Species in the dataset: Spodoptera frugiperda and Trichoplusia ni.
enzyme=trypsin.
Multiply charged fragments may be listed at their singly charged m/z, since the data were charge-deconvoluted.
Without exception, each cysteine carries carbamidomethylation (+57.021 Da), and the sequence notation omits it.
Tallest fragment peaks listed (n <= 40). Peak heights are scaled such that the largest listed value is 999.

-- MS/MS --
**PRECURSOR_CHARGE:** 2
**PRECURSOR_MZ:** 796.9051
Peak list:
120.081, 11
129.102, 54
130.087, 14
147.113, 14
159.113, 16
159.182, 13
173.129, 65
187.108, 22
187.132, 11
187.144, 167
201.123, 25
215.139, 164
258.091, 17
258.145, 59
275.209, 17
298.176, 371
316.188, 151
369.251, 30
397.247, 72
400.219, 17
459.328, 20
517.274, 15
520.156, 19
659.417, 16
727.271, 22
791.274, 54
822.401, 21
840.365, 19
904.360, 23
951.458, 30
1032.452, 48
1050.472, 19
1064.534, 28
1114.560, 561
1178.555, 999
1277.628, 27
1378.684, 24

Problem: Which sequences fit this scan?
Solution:
1) TLTVPCM(ox)DAEALKK (0.99)

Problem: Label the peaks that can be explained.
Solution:
mz,ion
147.113,y1
275.209,y2
459.328,y4
659.417,y6
1178.555,y10
1277.628,y11
1378.684,y12
215.139,b2
316.188,b3
129.102,y1-H2O
130.087,y1-NH3
1114.560,y10-CH4SO
298.176,b3-H2O
397.247,b4-H2O
187.144,a2
173.129,internal TV-CO
201.123,internal TV
258.091,internal PC
520.156,internal PCM(ox)D

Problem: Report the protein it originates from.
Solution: Large ribosomal subunit protein uL1 (LOC113492909, A0A7E5VDT0, Trichoplusia ni), residues 79 to 92.

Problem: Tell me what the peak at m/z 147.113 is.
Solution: Peak at m/z 147.113, assigned y1: the last residue (K), charge 1+.

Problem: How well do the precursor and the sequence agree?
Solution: With a calculated m/z of 796.9048, the error comes to +0.4 ppm.

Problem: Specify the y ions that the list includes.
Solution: y1, y2, y4, y6, y10, y11 and y12.